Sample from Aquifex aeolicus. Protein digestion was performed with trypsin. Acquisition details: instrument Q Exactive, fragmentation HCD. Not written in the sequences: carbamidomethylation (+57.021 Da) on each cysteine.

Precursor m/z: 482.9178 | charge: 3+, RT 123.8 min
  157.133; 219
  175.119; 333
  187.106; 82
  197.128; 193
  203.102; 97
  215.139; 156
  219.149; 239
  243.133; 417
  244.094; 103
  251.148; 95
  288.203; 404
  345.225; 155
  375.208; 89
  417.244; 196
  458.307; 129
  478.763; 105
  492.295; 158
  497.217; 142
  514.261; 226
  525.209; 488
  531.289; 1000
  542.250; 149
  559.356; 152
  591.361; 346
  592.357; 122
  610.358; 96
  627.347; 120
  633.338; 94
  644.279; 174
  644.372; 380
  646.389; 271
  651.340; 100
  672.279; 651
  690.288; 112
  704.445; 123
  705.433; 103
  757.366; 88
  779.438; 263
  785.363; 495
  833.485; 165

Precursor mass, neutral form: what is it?
It comes to 1445.732 Da, via (m/z − 1.00728) × 3.

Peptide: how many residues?
11 amino acid residues.

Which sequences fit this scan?
EFEHFLLNEIR
Probability correct: 0.99

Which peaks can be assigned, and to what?
y1 at 175.119; y2 at 288.203; y3 at 417.244; y4 at 531.289; y5 at 644.372; b5 at 690.288; y4-NH3 at 514.261; y5-NH3 at 627.347; b4-H2O at 525.209; b5-H2O at 672.279; b6-H2O at 785.363; internal EI-CO at 215.139; internal EI at 243.133; internal NE at 244.094

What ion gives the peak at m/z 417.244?
The ion y3 gives the peak at m/z 417.244; it corresponds to the last 3 residues (EIR), charge 1+.

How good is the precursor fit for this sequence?
The error is +0.9 ppm relative to the theoretical m/z of 482.9174.